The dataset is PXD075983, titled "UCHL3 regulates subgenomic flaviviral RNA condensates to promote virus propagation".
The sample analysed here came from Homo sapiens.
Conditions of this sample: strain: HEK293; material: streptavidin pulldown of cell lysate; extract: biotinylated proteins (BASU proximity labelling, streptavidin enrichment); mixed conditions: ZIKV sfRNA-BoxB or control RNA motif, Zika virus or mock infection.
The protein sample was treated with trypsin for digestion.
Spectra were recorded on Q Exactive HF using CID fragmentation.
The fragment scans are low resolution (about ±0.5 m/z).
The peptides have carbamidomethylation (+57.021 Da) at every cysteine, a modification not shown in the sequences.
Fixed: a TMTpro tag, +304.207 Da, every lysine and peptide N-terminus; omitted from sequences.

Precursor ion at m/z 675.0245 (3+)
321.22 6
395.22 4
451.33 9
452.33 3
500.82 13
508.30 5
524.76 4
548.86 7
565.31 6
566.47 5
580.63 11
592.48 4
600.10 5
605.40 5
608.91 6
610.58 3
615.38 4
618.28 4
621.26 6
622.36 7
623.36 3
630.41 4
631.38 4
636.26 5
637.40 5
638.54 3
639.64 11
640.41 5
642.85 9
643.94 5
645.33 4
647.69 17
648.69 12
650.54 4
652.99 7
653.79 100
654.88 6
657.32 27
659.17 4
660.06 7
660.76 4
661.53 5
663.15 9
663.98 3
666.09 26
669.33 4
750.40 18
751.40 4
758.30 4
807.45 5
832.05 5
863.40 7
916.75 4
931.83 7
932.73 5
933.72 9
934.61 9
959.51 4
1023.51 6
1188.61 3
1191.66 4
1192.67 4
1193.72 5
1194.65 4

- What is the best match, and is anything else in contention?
  M[Oxidation]LLETDHINQIGYR
Chance of being right: 99%

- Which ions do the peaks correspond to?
  395.22 = y3, 508.30 = y4, 636.26 = y5, 750.40 = y6, 863.40 = y7, 500.82 = y8++, 608.91 = y10++, 565.31 = b2, 807.45 = b4, 1023.51 = b6, 580.63 = b7++, 751.40 = y6 isotope

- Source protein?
  Mediator of RNA polymerase II transcription subunit 23 (MED23, Q9ULK4), residues 796 to 809.

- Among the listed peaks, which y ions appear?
  y3, y4, y5, y6, y7, y8 and y10.

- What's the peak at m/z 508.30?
  Peak at m/z 508.30, assigned y4: the last 4 residues (IGYR), charge 1+.

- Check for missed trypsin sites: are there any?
  Missed sites: 0.